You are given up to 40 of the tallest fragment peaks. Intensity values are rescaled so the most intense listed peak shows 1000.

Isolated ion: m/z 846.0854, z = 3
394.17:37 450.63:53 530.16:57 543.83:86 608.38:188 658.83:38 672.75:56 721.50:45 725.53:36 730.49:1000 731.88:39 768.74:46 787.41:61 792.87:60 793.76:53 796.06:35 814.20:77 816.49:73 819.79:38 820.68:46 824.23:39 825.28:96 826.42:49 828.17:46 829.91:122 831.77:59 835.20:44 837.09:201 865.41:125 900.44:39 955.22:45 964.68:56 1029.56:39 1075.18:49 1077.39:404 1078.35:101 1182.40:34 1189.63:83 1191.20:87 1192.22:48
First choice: [TMT6plex]-TVK[TMT6plex]LWEEDPDQEEC[Carbamidomethyl]SGR (confidence 99%)
Mods: a TMT 6/10/11-plex tag on the N-terminus, a TMT 6/10/11-plex tag on K3 and carbamidomethylation on C14; Bonds covered: 5 of 16; Neutral mass: 2535.234 Da; Order not fixed by the main ion series: T1-K3, L4-W5, E6-D8, P9-D10, Q11-E13, C14-R17
Assignments:
394.17:37[none] 450.63:53[none] 530.16:57[none] 543.83:86[b5++] 608.38:188[y5 or b6++] 658.83:38[none] 672.75:56[none] 721.50:45[none] 725.53:36[none] 730.49:1000[b8++] 731.88:39[none] 768.74:46[none] 787.41:61[b3] 792.87:60[none] 793.76:53[none] 796.06:35[none] 814.20:77[none] 816.49:73[none] 819.79:38[none] 820.68:46[none] 824.23:39[none] 825.28:96[none] 826.42:49[none] 828.17:46[none] 829.91:122[none] 831.77:59[none] 835.20:44[none] 837.09:201[none] 865.41:125[y7] 900.44:39[none] 955.22:45[none] 964.68:56[none] 1029.56:39[b13++] 1075.18:49[none] 1077.39:404[y9] 1078.35:101[y9 iso1] 1182.40:34[none] 1189.63:83[none] 1191.20:87[none] 1192.22:48[none]

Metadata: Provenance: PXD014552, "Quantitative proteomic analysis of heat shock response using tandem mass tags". Sample species: Saccharomyces cerevisiae. Yeast proteome changes during the heat shock response were quantified with TMT 2-plex labelling to assess the precision of peptide-level quantitation using multinotch MS3. Each labelled mix combines two conditions, was fractionated by basic-pH reversed-phase chromatography, and was analysed as a series of fractions; three such experiments were run. Recorded for this sample: run type: fraction series; method: TMT 2-plex, multinotch SPS-MS3, Orbitrap Fusion; fraction: super-fraction 1. Fragment m/z values are accurate only to about 0.5.